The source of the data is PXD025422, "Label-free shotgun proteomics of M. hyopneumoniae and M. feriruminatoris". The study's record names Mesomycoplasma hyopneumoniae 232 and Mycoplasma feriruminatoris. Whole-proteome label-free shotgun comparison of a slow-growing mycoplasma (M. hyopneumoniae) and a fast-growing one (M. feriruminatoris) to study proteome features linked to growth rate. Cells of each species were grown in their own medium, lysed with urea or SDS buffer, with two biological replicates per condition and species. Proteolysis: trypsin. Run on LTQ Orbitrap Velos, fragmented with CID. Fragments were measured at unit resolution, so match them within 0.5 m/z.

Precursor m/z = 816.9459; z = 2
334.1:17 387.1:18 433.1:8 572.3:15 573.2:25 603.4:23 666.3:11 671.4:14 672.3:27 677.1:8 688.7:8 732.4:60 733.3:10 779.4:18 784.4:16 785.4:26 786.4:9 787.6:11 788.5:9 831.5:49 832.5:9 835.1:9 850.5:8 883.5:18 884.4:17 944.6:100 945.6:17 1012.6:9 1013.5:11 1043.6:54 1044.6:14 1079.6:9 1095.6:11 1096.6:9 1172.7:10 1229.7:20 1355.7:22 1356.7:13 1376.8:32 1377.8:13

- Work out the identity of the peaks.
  [(387.1, "b(3)-17"), (433.1, "a(4)"), (572.3, "b(5)-18"), (573.2, "b(5)-17"), (603.4, "y(5)"), (671.4, "b(6)-18"), (672.3, "b(6)-17"), (732.4, "y(6)"), (733.3, "y(6) iso1"), (784.4, "b(7)-18"), (785.4, "b(7)-17"), (786.4, "b(7)-17 iso1"), (831.5, "y(7)"), (832.5, "y(7) iso1"), (883.5, "b(8)-18"), (944.6, "y(8)"), (945.6, "y(8) iso1"), (1012.6, "b(9)-18"), (1013.5, "b(9)-17"), (1043.6, "y(9)"), (1044.6, "y(9) iso1"), (1172.7, "y(10)"), (1229.7, "y(11)"), (1355.7, "b(12)-18"), (1356.7, "b(12)-18 iso1"), (1376.8, "y(12)"), (1377.8, "y(12) iso1")]

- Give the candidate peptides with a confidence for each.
  - QQFGEVLVETLEIK	secure

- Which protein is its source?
  Asparagine--tRNA ligase (asnS, Q600N9, Mesomycoplasma hyopneumoniae), residues 85 to 98.

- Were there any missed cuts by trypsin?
  Missed cleavages: none.

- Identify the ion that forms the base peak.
  m/z: 944.6 | Ion: y(8) | Description: the last 8 residues (LVETLEIK), charge 1+

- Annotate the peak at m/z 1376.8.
  The peak at m/z 1376.8 is the ion y(12), which here means the last 12 residues (FGEVLVETLEIK), charge 1+.